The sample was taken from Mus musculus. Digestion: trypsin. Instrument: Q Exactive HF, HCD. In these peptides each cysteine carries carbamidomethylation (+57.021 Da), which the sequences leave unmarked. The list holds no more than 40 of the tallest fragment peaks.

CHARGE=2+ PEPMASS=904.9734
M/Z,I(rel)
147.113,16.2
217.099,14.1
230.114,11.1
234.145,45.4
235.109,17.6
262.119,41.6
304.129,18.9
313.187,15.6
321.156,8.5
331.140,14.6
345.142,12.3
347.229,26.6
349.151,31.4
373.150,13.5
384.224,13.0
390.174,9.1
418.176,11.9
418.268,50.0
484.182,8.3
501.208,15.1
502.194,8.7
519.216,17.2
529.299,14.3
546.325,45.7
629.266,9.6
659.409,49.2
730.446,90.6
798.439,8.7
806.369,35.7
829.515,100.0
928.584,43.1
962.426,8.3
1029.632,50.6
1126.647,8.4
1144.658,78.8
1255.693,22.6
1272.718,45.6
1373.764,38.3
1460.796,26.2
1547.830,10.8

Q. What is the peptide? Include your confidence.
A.
1. GGFSSTQDTVVALQALSK, almost certain

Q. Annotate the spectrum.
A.
y1	147.113
y2	234.145
y3	347.229
y4	418.268
y5	546.325
y6	659.409
y7	730.446
y8	829.515
y9	928.584
y10	1029.632
y11	1144.658
y12	1272.718
y13	1373.764
y14	1460.796
y15	1547.830
b3	262.119
b4	349.151
y5-NH3	529.299
y11-H2O	1126.647
y12-NH3	1255.693
b4-H2O	331.140
b5-H2O	418.176
b6-H2O	519.216
b10-H2O	962.426
a4	321.156
int. FS-H2O	217.099
int. TQ	230.114
int. FS	235.109
int. ALQ	313.187
int. TQD	345.142
int. ALQA	384.224

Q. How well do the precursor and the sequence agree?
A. Computed m/z 904.9731, giving +0.4 ppm error.